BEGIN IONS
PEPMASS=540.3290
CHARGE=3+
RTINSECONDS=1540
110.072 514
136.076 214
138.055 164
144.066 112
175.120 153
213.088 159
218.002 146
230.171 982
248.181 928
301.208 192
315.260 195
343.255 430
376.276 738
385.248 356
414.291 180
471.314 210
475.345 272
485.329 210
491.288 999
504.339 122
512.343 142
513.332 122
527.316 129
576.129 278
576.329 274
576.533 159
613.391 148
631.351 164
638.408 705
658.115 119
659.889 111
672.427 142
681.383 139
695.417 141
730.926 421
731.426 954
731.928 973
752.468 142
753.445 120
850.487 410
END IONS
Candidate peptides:
1) (tmt)-ALAQRPDYVK(tmt)	99%
Mods: a TMT 6/10/11-plex tag on the N-terminus and a TMT 6/10/11-plex tag on K10
Formula: C68[13C]8H125N17[15N]2O19
Precursor mass error: +2.7 ppm
Intensity explained: 43%
From protein: Anaphase promoting complex subunit 7 (Anapc7, D3ZIT4)
Residues: 501-510
Taxon: Rattus norvegicus
Residues the ladder does not order: P6-D7
Labelled peaks: 136.076 [Y immonium] | 230.171 [whole tag] | 301.208 [b1] | 376.276 [y1] | 385.248 [b5(2+)] | 414.291 [b2] | 475.345 [y2] | 485.329 [b3] | 491.288 [b7(2+)] | 613.391 [b4] | 638.408 [y3] | 659.889 [y9(2+)] | 752.468 [b5-NH3] | 850.487 [y5]

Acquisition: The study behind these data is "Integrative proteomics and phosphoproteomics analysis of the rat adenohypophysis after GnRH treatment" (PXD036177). Species of origin: Rattus norvegicus. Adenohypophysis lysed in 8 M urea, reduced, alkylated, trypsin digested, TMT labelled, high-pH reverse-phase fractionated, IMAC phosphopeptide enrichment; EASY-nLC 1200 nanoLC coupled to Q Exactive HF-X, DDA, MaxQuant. Proteolysis was carried out with trypsin. The spectra were recorded with HCD fragmentation.